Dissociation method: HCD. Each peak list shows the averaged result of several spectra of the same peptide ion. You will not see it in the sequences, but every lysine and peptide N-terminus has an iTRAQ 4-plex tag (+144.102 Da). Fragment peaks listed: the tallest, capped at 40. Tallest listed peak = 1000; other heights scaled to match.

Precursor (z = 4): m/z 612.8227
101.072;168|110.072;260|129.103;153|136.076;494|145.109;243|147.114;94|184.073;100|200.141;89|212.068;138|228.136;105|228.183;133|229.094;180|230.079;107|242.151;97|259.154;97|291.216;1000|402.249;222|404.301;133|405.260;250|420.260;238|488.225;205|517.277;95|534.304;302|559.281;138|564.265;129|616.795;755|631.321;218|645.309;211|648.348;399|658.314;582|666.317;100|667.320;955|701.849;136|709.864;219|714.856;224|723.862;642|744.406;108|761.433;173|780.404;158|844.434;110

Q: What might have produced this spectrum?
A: NNDNKNEDTLLQLNNEK
Assignment confidence: confident, 99%
Next best: none

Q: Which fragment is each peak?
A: imm. Q 101.072, tag ion 145.109, int LN-CO 200.141, int LN 228.136, int NN 229.094, int ND 230.079, int LQ 242.151, b1 259.154, y1 291.216, y2-H2O 402.249, y2 420.260, b3 488.225, y3-NH3 517.277, y3 534.304, b7^2 559.281, b8^2 616.795, y4-NH3 631.321, y4 648.348, b9-H2O^2 658.314, b9^2 667.320, b10-H2O^2 714.856, b10^2 723.862, y5-NH3 744.406, y5 761.433, b11^2 780.404, b12^2 844.434

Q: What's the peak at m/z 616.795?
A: m/z 616.795: b8^2, the first 8 residues (NNDNKNED), charge 2+.

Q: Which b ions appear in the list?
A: b1, b3, b7, b8, b9, b10, b11 and b12.